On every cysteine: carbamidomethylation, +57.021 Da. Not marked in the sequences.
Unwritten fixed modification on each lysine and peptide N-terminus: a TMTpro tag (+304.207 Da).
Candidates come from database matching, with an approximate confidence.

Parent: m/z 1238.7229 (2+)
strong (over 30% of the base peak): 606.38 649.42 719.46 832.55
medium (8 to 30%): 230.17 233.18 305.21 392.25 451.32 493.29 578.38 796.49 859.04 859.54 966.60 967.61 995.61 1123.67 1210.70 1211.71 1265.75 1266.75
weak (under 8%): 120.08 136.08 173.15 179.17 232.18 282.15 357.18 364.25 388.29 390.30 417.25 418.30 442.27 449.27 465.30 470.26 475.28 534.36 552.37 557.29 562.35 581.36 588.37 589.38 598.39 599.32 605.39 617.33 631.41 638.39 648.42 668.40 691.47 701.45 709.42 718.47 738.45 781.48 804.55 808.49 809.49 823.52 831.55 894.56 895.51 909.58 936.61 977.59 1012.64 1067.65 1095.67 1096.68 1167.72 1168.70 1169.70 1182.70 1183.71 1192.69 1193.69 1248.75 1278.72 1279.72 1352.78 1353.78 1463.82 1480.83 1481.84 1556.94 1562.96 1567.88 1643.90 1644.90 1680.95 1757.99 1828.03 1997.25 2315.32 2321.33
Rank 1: STLLLYQSPTTGLFPTK at M+1
ID confidence: 90%
Molecular formula: C103[13C]14H189N21[15N]4O32
Calculated mass: 2474.4282 Da
Share of listed intensity explained: 80%
Backbone bonds with an ion: 16 of 16
Source protein: Phosphorylase b kinase regulatory subunit beta (PHKB, Q93100)
Organism: Homo sapiens
Residues whose order the peaks leave open: none
Fragment assignments:
649.42,y3
719.46,b4
832.55,b5
606.38,b3
451.32,y1
796.49,y4
995.61,b6
493.29,b2
392.25,b1
1123.67,b7
1266.75,y9 isotope
1265.75,y9
305.21,whole tag
1211.71,b8 isotope
967.61,y6 isotope
1210.70,b8
966.60,y6
578.38,a3
691.47,a4
552.37,y2
1353.78,y10 isotope
1352.78,y10
588.37,b3-H2O
1067.65,y7
631.41,y3-H2O
1644.90,y12 isotope
475.28,b2-H2O
1193.69,b8-H2O isotope
804.55,a5
909.58,y5
1481.84,y11 isotope
1192.69,b8-H2O
465.30,a2
1463.82,y11-NH3
1643.90,y12
364.25,a1
534.36,y2-H2O
470.26,internal PTTGL
617.33,internal PTTGLF
136.08,imm(Y)
1169.70,y8 isotope
1168.70,y8
357.18,internal PTTG
701.45,b4-H2O
120.08,imm(F)
1480.83,y11

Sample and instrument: The origin of the sample is Homo sapiens. Sample details: material: cells; health: childhood B cell precursor acute lymphoblastic leukemia; extract: soluble protein after heat treatment; fraction: 56. Proteolytic enzyme: trypsin. The fragmentation method was HCD, and the measurements were made on Q Exactive HF.